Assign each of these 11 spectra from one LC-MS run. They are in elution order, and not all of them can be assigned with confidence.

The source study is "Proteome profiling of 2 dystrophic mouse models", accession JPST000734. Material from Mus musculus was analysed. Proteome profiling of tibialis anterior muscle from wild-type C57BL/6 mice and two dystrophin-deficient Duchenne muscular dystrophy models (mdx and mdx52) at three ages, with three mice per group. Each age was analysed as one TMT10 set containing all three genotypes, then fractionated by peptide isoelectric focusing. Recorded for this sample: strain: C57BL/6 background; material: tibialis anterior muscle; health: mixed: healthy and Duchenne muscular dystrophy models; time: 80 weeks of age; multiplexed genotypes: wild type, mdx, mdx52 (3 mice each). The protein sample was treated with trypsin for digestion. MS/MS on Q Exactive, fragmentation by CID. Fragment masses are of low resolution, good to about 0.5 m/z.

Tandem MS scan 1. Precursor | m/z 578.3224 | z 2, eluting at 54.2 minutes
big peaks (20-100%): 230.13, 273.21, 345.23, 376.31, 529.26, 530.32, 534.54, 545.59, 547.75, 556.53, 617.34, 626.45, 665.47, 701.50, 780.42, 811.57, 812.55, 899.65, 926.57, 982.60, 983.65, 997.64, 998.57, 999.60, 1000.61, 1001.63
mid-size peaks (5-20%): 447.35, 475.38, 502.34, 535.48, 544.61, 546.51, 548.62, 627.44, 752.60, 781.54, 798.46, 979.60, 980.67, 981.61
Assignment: [+229.1629]-DGTPGGPGIR - very low
Labelled peaks: 345.23 = b1+ or y3+, 475.38 = a3+, 556.53 = y6+, 811.57 = y9+, 812.55 = y9+ isotope, 981.61 = b9+

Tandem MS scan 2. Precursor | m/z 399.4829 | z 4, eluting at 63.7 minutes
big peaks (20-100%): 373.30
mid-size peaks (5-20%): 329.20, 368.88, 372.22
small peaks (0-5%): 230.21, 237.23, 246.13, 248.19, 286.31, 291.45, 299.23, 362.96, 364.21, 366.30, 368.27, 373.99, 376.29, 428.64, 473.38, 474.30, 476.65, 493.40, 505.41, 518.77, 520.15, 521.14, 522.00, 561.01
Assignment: [+229.1629]-DEVYQILEK[+229.1629] - high
Modifications: a TMT 6/10/11-plex tag on the N-terminus and a TMT 6/10/11-plex tag on K9
Molecular formula: C67[13C]8H121N13[15N]2O22
Calculated mass: 1593.9020 Da
Matched intensity: 9%
Labelled peaks: 368.88 = b4++, 376.29 = y1+

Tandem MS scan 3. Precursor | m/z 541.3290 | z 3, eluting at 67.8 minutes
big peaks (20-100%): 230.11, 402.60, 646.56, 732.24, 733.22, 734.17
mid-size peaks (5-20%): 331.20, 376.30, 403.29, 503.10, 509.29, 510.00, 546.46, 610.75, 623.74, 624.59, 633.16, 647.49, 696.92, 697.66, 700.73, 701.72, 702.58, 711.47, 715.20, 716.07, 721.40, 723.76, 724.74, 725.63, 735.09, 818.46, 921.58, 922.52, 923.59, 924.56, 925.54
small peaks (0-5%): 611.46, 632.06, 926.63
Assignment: [+229.1629]-TAESAEAK[+229.1629]K[+229.1629] - very high
Modifications: a TMT 6/10/11-plex tag on the N-terminus, a TMT 6/10/11-plex tag on K8 and a TMT 6/10/11-plex tag on K9
Molecular formula: C62[13C]12H127N14[15N]3O22
Calculated mass: 1620.9655 Da
Matched intensity: 28%
Labelled peaks: 331.20 = b1+, 376.30 = y1+, 503.10 = y5++, 546.46 = y6++, 610.75 = y7++, 623.74 = b8++, 646.56 = y8++, 733.22 = y2+, 818.46 = b6+

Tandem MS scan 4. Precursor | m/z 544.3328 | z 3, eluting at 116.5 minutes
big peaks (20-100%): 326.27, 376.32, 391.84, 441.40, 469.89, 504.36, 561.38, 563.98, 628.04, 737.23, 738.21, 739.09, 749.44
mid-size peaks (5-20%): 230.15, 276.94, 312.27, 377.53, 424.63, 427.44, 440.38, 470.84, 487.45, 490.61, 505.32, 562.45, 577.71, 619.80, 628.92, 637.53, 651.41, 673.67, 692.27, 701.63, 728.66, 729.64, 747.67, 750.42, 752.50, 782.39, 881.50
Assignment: [+229.1629]-YK[+229.1629]ETFQK[+229.1629] - very high
Modifications: a TMT 6/10/11-plex tag on the N-terminus, a TMT 6/10/11-plex tag on K2 and a TMT 6/10/11-plex tag on K7
Molecular formula: C68[13C]12H126N13[15N]3O19
Calculated mass: 1629.9699 Da
Matched intensity: 21%
Labelled peaks: 326.27 = y3++, 376.32 = y1+, 440.38 = b3++, 441.40 = y5++, 487.45 = y2-NH3+, 504.36 = y2+, 505.32 = y2+ isotope, 651.41 = y3+, 752.50 = y4+, 881.50 = y5+

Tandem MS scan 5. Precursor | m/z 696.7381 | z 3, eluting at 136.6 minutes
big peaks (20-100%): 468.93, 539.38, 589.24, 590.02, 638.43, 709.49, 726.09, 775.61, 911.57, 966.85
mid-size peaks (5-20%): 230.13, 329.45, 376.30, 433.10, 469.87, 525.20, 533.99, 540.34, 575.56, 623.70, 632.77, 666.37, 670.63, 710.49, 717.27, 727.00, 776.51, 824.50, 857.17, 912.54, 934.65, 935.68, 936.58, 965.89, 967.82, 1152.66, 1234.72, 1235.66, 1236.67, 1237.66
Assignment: [+229.1629]-K[+229.1629]AYDLQSDAVYK[+229.1629] - very high
Modifications: a TMT 6/10/11-plex tag on the N-terminus, a TMT 6/10/11-plex tag on K1 and a TMT 6/10/11-plex tag on K12
Molecular formula: C87[13C]12H157N18[15N]3O27
Calculated mass: 2087.1871 Da
Matched intensity: 63%
Labelled peaks: 376.30 = y1+, 468.93 = b4++, 525.20 = b5++, 539.38 = y2+, 540.34 = y2+ isotope, 589.24 = b6++, 632.77 = b7++, 638.43 = y3+, 709.49 = y4+, 710.49 = y4+ isotope, 726.09 = b9++, 775.61 = b10++, 824.50 = y5+, 857.17 = b11++, 911.57 = y6+, 912.54 = y6+ isotope, 1152.66 = y8+

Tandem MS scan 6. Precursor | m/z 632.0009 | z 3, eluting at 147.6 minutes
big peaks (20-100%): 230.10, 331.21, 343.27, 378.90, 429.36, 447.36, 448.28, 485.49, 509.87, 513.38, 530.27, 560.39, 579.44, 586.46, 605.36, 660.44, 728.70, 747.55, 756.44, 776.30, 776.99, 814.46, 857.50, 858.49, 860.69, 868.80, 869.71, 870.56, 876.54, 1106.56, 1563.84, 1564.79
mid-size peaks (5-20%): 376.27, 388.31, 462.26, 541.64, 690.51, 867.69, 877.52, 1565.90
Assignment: [+229.1629]-MEDLGENTTVLSSLR - high
Modifications: a TMT 6/10/11-plex tag on the N-terminus
Molecular formula: C76[13C]4H137N20[15N]O29S
Calculated mass: 1892.9716 Da
Matched intensity: 21%
Labelled peaks: 388.31 = y7++, 462.26 = y4+, 509.87 = b7++, 560.39 = y10++ or b8++, 605.36 = b3+, 660.44 = b10++, 690.51 = a4+, 860.69 = b14++, 876.54 = y8+, 877.52 = y8+ isotope

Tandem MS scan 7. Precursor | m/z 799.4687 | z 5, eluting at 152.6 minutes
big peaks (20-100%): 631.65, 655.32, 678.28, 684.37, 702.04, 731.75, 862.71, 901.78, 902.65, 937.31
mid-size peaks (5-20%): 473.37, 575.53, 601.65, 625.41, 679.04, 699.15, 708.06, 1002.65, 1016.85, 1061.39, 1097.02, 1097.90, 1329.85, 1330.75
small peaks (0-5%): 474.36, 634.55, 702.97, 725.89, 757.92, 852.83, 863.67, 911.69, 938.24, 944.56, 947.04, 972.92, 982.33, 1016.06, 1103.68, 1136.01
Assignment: [+229.1629]-K[+229.1629]ETAK[+229.1629]PAAAPAPAASAAPEPLK[+229.1629]DSAFDPK[+229.1629] - high
Modifications: a TMT 6/10/11-plex tag on the N-terminus, a TMT 6/10/11-plex tag on K1, a TMT 6/10/11-plex tag on K5, a TMT 6/10/11-plex tag on K22 and a TMT 6/10/11-plex tag on K29
Molecular formula: C167[13C]20H303N38[15N]5O51
Calculated mass: 3992.2961 Da
Matched intensity: 50%
Labelled peaks: 473.37 = y2+, 474.36 = y2+ isotope, 655.32 = b14+++, 684.37 = b15+++, 731.75 = b17+++, 862.71 = b11++, 901.78 = y12++, 937.31 = y13++, 982.33 = b14++, 1016.06 = y15++, 1061.39 = b16++, 1097.02 = b17++

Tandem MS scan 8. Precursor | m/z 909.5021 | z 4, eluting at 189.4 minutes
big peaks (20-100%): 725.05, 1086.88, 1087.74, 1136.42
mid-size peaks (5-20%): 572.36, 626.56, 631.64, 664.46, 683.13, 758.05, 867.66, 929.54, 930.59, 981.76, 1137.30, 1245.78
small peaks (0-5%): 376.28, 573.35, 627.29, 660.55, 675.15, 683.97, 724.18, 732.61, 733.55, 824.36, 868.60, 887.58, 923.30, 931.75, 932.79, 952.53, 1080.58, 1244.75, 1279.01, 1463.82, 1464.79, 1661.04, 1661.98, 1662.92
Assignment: [+229.1629]-VTLGFFLPFMVM[+15.9949]AFC[+57.0215]YTIIIHTLVQAK[+229.1629] - very low; [+229.1629]-VTLGFFLPFM[+15.9949]VMAFC[+57.0215]YTIIIHTLVQAK[+229.1629] - very low; [+229.1629]-QIPSSPLQQPASPNHPGDSPLPTEARARVK[+229.1629] at M+1 - very low
Labelled peaks for the first candidate: 376.28 = y1+, 572.36 = a4+, 626.56 = y9++ or b9++, 683.13 = y10++, 733.55 = y11++, 1086.88 = b8-H2O+, 1087.74 = b8-H2O+ isotope, 1136.42 = b17++, 1463.82 = b11-H2O+

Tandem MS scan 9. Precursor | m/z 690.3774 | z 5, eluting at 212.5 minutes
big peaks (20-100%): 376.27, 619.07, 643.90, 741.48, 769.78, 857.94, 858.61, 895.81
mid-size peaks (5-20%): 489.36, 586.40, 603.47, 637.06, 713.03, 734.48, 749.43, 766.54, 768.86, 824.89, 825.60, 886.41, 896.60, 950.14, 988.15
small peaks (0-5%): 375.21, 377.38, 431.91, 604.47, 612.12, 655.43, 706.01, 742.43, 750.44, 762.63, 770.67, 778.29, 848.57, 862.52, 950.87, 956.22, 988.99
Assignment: [+229.1629]-GGIM[+15.9949]ASLYTSHPADSGLTLELSLEINRK[+229.1629] - high
Modifications: a TMT 6/10/11-plex tag on the N-terminus, oxidation on M4 and a TMT 6/10/11-plex tag on K28
Molecular formula: C145[13C]8H253N37[15N]2O48S
Calculated mass: 3446.8485 Da
Matched intensity: 49%
Labelled peaks: 376.27 = y1+, 377.38 = y1+ isotope, 586.40 = b4-H2O+, 741.48 = y4-H2O+ or y18+++, 766.54 = b13++, 857.94 = y13++, 858.61 = y21+++ or b15-H2O++, 895.81 = b16++, 950.14 = y15-H2O++

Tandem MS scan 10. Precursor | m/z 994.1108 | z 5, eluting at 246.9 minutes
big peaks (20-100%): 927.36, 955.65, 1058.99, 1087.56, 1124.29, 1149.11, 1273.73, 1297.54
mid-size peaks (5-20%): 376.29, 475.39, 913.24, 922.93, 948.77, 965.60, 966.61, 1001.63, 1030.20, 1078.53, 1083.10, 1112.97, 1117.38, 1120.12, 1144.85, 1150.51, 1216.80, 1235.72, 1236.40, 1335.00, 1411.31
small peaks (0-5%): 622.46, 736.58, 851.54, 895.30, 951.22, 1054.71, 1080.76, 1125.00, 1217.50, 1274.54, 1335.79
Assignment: unassigned

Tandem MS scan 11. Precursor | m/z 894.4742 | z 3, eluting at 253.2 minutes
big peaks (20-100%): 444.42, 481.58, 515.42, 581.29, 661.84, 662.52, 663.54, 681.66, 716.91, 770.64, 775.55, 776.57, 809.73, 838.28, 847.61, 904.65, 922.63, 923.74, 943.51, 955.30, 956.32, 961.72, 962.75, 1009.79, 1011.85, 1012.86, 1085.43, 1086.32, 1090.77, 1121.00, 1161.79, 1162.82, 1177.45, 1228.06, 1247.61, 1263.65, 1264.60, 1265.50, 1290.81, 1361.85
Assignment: unidentified